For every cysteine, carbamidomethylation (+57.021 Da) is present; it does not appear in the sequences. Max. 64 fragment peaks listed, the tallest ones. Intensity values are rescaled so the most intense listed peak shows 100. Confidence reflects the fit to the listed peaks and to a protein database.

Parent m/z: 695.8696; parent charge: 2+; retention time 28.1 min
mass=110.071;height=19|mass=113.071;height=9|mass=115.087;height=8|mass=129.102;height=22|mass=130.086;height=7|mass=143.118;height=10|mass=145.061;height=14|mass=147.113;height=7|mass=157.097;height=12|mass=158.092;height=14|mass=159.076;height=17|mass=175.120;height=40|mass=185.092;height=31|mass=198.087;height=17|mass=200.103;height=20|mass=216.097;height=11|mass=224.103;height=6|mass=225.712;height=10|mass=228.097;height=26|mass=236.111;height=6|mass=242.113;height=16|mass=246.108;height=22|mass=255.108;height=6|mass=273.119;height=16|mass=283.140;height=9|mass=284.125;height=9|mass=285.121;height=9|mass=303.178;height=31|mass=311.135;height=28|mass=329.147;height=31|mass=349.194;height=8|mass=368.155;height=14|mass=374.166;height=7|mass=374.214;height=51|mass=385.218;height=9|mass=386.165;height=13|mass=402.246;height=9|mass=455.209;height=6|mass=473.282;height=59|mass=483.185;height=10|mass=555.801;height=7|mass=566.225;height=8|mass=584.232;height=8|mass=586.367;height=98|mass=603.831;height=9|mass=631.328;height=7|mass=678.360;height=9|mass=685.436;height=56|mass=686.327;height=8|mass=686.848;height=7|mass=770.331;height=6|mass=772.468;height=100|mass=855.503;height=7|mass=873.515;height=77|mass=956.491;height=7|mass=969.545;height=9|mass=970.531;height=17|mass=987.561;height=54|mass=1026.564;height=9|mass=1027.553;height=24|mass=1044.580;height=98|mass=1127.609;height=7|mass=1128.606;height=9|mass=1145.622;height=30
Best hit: SGTTGNTSVIVAGAR
ID confidence: secure, 99%
Chemical formula: C56H99N19O22 | Bond coverage: 12 of 14 | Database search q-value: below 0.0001 | From protein: Probable acetyl-CoA acetyltransferase (OGH68_25190, A0ABY6IBR1) | Location: 2-16
Fragment annotation:
mass=110.071;height=19 "unknown"|mass=113.071;height=9 "unknown"|mass=115.087;height=8 "unknown"|mass=129.102;height=22 "unknown"|mass=130.086;height=7 "unknown"|mass=143.118;height=10 "unknown"|mass=145.061;height=14 "b2"|mass=147.113;height=7 "unknown"|mass=157.097;height=12 "unknown"|mass=158.092;height=14 "y1-NH3"|mass=159.076;height=17 "int. GT"|mass=175.120;height=40 "y1"|mass=185.092;height=31 "unknown"|mass=198.087;height=17 "int. NT-H2O"|mass=200.103;height=20 "int. AGA"|mass=216.097;height=11 "int. NT"|mass=224.103;height=6 "unknown"|mass=225.712;height=10 "unknown"|mass=228.097;height=26 "b3-H2O"|mass=236.111;height=6 "unknown"|mass=242.113;height=16 "unknown"|mass=246.108;height=22 "b3"|mass=255.108;height=6 "int. TGN-H2O"|mass=273.119;height=16 "int. TGN"|mass=283.140;height=9 "unknown"|mass=284.125;height=9 "unknown"|mass=285.121;height=9 "unknown"|mass=303.178;height=31 "y3"|mass=311.135;height=28 "unknown"|mass=329.147;height=31 "b4-H2O"|mass=349.194;height=8 "unknown"|mass=368.155;height=14 "unknown"|mass=374.166;height=7 "int. TTGN"|mass=374.214;height=51 "y4"|mass=385.218;height=9 "unknown"|mass=386.165;height=13 "b5-H2O"|mass=402.246;height=9 "unknown"|mass=455.209;height=6 "unknown"|mass=473.282;height=59 "y5"|mass=483.185;height=10 "unknown"|mass=555.801;height=7 "unknown"|mass=566.225;height=8 "unknown"|mass=584.232;height=8 "unknown"|mass=586.367;height=98 "y6"|mass=603.831;height=9 "unknown"|mass=631.328;height=7 "unknown"|mass=678.360;height=9 "unknown"|mass=685.436;height=56 "y7"|mass=686.327;height=8 "unknown"|mass=686.848;height=7 "unknown"|mass=770.331;height=6 "unknown"|mass=772.468;height=100 "y8"|mass=855.503;height=7 "y9-H2O"|mass=873.515;height=77 "y9"|mass=956.491;height=7 "unknown"|mass=969.545;height=9 "y10-H2O"|mass=970.531;height=17 "y10-NH3"|mass=987.561;height=54 "y10"|mass=1026.564;height=9 "y11-H2O"|mass=1027.553;height=24 "y11-NH3"|mass=1044.580;height=98 "y11"|mass=1127.609;height=7 "y12-H2O"|mass=1128.606;height=9 "y12-NH3"|mass=1145.622;height=30 "y12"

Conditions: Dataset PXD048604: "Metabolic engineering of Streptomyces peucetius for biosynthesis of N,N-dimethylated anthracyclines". In terms of species, the sample is from Streptomyces peucetius subsp. caesius. Proteins were subjected to digestion with trypsin. Acquisition: HCD on Q Exactive HF.